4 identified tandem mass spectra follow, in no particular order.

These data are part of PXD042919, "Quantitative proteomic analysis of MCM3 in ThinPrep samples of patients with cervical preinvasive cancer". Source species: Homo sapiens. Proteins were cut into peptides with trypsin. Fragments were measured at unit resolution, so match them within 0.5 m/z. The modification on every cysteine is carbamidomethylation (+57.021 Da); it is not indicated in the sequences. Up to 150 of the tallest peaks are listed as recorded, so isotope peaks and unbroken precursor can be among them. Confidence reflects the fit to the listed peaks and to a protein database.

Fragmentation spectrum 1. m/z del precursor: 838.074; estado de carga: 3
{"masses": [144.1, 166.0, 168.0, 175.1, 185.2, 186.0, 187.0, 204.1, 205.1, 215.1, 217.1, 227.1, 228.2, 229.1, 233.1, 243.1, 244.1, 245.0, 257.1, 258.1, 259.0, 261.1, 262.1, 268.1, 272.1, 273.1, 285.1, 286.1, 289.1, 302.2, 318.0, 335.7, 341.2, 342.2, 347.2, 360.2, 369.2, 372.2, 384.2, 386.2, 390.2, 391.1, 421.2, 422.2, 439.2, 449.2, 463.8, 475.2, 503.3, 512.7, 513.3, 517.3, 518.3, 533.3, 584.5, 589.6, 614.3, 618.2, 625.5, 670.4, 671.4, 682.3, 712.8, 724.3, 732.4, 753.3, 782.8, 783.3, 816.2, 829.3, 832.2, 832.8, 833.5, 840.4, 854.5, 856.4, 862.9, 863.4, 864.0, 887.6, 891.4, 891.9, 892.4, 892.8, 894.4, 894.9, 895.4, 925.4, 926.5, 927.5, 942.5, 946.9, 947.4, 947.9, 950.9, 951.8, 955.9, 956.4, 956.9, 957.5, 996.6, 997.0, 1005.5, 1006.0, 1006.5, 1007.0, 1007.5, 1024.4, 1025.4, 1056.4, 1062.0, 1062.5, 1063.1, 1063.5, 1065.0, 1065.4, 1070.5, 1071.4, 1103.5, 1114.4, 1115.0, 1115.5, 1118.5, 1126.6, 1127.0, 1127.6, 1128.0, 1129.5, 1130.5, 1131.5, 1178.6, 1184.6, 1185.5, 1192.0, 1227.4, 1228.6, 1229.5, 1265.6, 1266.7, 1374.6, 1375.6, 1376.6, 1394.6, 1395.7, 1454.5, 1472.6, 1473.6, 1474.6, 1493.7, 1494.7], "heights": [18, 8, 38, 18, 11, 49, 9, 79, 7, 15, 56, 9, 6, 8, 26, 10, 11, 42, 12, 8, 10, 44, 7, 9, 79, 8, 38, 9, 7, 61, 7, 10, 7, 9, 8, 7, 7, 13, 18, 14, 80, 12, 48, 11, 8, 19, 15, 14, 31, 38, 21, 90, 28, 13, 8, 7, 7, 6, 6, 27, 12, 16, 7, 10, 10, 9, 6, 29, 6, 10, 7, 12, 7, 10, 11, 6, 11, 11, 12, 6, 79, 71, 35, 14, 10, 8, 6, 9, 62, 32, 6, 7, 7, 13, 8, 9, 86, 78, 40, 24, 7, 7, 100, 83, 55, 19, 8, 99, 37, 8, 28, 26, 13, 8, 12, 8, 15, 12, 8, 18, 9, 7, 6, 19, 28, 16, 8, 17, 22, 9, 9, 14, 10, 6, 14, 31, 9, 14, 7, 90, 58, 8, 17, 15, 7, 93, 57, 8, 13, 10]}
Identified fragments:
m/z 175.1: y(1) +R
m/z 289.1: y(2) +N
m/z 517.3: y(4) +PM
m/z 732.4: y(13) 2+
m/z 782.8: y(14) 2+ +T
m/z 891.4: y(16) 2+ +GC
m/z 955.9: y(17) 2+ +E
m/z 1005.5: y(18) 2+ +V
m/z 1062.0: y(19) 2+ +I
m/z 1127.0: y(20) 2+ +E
m/z 261.1: b(2) +ME
m/z 390.2: b(3) +E
m/z 503.3: b(4) +I
m/z 614.3: y(5)-H2O
m/z 996.6: y(18)-H2O 2+
m/z 243.1: b(2)-H2O
m/z 372.2: b(3)-H2O
m/z 233.1: a(2)
m/z 862.9: b(16) 2+ or y(15) 2+
m/z 832.2: precursor-H2O 3+
m/z 391.1: b(3) M+1
m/z 518.3: y(4) M+1
Possible peptides:
  MEEIVEGCTGALHILARDPMNR 90%
Neutral mass: 2511.200 Da

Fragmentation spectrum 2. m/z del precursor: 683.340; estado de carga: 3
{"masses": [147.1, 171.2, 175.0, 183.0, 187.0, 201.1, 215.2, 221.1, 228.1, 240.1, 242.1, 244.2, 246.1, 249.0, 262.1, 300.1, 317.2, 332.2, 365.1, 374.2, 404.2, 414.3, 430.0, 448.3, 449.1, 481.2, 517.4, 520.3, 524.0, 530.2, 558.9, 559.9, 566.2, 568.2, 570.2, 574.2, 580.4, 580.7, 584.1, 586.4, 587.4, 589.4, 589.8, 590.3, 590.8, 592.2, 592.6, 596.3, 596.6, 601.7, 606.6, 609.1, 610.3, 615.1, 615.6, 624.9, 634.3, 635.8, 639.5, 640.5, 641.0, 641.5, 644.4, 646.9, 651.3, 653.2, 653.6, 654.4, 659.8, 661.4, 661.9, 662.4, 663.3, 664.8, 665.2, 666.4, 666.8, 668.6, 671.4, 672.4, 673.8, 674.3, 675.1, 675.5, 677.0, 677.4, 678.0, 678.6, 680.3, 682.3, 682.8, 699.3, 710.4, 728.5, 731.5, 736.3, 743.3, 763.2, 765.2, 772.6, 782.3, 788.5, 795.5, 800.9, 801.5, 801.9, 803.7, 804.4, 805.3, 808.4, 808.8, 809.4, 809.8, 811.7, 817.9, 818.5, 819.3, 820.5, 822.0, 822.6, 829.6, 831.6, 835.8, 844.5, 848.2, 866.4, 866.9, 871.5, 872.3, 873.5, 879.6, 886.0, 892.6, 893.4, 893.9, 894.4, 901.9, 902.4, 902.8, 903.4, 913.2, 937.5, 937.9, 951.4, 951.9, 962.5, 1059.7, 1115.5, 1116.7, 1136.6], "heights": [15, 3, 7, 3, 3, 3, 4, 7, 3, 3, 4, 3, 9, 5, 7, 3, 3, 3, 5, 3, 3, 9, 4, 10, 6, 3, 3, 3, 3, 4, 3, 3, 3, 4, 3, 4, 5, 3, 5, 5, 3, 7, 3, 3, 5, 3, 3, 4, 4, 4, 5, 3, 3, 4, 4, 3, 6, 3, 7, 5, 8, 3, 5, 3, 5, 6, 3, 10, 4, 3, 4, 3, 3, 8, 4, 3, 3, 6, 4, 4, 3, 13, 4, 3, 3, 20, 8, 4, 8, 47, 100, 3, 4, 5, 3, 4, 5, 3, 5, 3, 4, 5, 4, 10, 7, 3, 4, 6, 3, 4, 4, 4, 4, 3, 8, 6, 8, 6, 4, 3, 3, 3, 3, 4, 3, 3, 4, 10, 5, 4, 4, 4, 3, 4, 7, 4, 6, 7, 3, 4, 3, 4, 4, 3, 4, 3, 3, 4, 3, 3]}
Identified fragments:
m/z 147.1: y(1) +K
m/z 246.1: y(2) +V
m/z 317.2: y(3) +A
m/z 414.3: y(4) +P
m/z 634.3: y(6) +GY
m/z 819.3: y(8) +AN
m/z 589.4: y(11) 2+ +PTC
m/z 653.2: y(12) 2+ +K
m/z 893.9: y(16) 2+
m/z 262.1: b(2) +TC
m/z 743.3: b(6)
m/z 871.5: b(7) +K
m/z 736.3: b(13) 2+
m/z 817.9: b(14) 2+ +Y
m/z 866.4: b(15) 2+ +P
m/z 902.4: b(16) 2+ +A
m/z 801.5: y(8)-H2O
m/z 677.4: precursor-H2O 3+
m/z 872.3: b(7) M+1
Possible peptides:
  TCPRVEKPTCANGYPAVK 99%
Neutral mass: 2046.998 Da

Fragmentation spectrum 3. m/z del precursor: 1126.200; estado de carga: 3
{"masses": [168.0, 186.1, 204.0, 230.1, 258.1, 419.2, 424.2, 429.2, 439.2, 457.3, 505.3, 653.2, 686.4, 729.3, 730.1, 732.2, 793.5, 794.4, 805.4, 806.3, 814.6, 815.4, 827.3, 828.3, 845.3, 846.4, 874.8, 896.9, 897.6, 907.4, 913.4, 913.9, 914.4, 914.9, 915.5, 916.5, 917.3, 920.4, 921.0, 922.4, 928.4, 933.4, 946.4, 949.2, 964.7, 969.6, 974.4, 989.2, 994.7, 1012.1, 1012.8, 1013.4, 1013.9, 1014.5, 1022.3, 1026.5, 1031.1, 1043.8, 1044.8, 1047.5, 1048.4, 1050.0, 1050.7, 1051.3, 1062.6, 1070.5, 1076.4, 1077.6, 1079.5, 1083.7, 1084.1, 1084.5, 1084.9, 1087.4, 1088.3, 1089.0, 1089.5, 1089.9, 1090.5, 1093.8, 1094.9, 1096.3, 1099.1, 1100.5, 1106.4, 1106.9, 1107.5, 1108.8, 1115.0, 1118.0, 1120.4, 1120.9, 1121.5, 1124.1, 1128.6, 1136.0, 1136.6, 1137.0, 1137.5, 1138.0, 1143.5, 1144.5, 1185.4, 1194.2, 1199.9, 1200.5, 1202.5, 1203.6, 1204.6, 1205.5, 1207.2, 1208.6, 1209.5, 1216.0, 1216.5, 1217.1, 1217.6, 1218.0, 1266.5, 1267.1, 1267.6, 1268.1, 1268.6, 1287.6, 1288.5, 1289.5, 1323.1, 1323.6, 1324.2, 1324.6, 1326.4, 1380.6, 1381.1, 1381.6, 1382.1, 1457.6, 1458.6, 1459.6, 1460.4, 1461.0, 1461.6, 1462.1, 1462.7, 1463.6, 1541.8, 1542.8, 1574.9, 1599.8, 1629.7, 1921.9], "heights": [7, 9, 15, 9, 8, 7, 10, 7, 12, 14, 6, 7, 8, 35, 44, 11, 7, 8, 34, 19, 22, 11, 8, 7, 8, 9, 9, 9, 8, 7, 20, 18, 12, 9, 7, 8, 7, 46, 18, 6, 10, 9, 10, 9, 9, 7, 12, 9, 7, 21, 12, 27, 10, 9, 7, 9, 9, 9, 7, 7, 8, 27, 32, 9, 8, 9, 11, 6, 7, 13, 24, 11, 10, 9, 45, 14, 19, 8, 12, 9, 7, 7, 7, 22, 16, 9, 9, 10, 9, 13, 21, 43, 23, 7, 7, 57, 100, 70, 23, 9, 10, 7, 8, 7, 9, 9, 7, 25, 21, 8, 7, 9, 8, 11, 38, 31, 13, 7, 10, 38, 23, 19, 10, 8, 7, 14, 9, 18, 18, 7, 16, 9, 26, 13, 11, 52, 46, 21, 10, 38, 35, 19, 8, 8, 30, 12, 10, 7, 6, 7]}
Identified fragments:
m/z 805.4: y(7)
m/z 933.4: y(8) +Q
m/z 1143.5: y(10) +PI
m/z 1200.5: y(11) +G
m/z 1457.6: y(13) +PC
m/z 729.3: y(13) 2+
m/z 793.5: y(14) 2+ +K
m/z 874.8: y(15) 2+ +Y
m/z 1087.4: y(19) 2+
m/z 1136.6: y(20) 2+ +P
m/z 1216.5: y(21) 2+ +C
m/z 1266.5: y(22) 2+ +T
m/z 1323.6: y(23) 2+ +L
m/z 1381.1: y(24) 2+ +D
m/z 921.0: y(24) 3+
m/z 1461.0: y(25) 2+ +C
m/z 974.4: y(25) 3+
m/z 1012.1: y(26) 3+ +L
m/z 1050.0: y(28) 3+ +GG
m/z 1083.7: y(29) 3+ +T
m/z 230.1: b(3) +GAT
m/z 457.3: b(6) +GGL
m/z 732.2: b(8) +CD
m/z 845.3: b(9) +L
m/z 946.4: b(10) +T
m/z 1106.4: b(11) +C
m/z 1203.6: b(12) +P
m/z 896.9: b(17) 2+
m/z 1089.0: b(20) 2+ +KPC
m/z 1118.0: b(21) 2+ +G
m/z 1207.2: y(21)-H2O 2+
m/z 439.2: b(6)-H2O
m/z 827.3: b(9)-H2O
m/z 928.4: b(10)-H2O
m/z 1185.4: b(12)-H2O
m/z 1326.4: b(25)-H2O 2+
m/z 429.2: a(6)
m/z 1120.4: precursor-H2O 3+
m/z 806.3: y(7) M+1
m/z 1144.5: y(10) M+1
m/z 1204.6: b(12) M+1
m/z 1458.6: y(13) M+1
Possible peptides:
  GATGGLCDLTCPPTKVYKPCGPIQPATCNSR 99%
Neutral mass: 3375.578 Da

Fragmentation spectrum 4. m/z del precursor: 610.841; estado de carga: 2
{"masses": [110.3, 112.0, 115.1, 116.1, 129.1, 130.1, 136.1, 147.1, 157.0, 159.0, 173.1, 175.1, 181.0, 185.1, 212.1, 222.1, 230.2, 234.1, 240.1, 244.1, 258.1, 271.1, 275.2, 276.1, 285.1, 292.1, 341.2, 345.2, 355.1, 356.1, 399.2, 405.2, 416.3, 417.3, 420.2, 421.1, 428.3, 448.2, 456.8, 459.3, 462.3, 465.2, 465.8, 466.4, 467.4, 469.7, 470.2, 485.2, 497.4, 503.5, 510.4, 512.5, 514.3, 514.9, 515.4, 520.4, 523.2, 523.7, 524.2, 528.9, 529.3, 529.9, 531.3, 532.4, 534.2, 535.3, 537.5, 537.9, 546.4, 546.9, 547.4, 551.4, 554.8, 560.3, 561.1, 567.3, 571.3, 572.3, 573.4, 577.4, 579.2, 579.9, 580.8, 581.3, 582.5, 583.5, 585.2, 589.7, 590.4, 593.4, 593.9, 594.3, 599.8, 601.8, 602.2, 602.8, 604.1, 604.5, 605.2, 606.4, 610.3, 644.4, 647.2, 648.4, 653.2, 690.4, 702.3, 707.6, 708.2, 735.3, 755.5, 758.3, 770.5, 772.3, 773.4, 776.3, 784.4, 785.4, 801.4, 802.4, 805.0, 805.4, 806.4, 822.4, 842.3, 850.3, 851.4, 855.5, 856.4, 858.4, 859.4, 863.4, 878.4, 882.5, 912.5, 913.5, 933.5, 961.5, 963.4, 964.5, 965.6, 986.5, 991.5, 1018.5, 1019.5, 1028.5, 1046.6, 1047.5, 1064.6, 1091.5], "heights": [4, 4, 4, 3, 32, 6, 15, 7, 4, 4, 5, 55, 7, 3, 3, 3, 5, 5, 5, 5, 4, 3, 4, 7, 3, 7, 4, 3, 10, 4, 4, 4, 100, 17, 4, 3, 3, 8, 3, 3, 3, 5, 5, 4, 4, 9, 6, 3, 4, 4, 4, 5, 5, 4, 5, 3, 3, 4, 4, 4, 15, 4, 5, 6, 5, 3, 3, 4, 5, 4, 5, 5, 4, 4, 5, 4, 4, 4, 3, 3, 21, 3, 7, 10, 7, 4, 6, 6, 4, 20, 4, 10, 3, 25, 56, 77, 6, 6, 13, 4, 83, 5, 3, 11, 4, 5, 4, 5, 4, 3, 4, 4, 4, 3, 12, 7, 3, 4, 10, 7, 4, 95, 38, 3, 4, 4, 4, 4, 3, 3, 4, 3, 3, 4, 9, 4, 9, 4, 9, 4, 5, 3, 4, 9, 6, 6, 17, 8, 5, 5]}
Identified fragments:
m/z 175.1: y(1) +R
m/z 416.3: y(3) +KL
m/z 531.3: y(4) +D
m/z 644.4: y(5) +I
m/z 773.4: y(6) +E
m/z 529.3: y(8) 2+ +QR
m/z 292.1: b(2) +YQ
m/z 448.2: b(3) +R
m/z 690.4: b(5) +EI
m/z 805.4: b(6) +D
m/z 933.5: b(7) +K
m/z 1046.6: b(8) +L
m/z 271.1: y(2)-NH3
m/z 399.2: y(3)-NH3
m/z 912.5: y(7)-NH3
m/z 275.2: b(2)-NH3
m/z 560.3: b(4)-NH3
m/z 1028.5: b(8)-H2O
m/z 420.2: a(3)
m/z 1018.5: a(8)
m/z 602.2: precursor-H2O 2+
m/z 602.8: precursor-NH3 2+
m/z 417.3: y(3) M+1
m/z 806.4: b(6) M+1
m/z 913.5: y(7)-NH3 M+1
m/z 1047.5: b(8) M+1
Possible peptides:
  YQREIDKLR 99%
Neutral mass: 1219.667 Da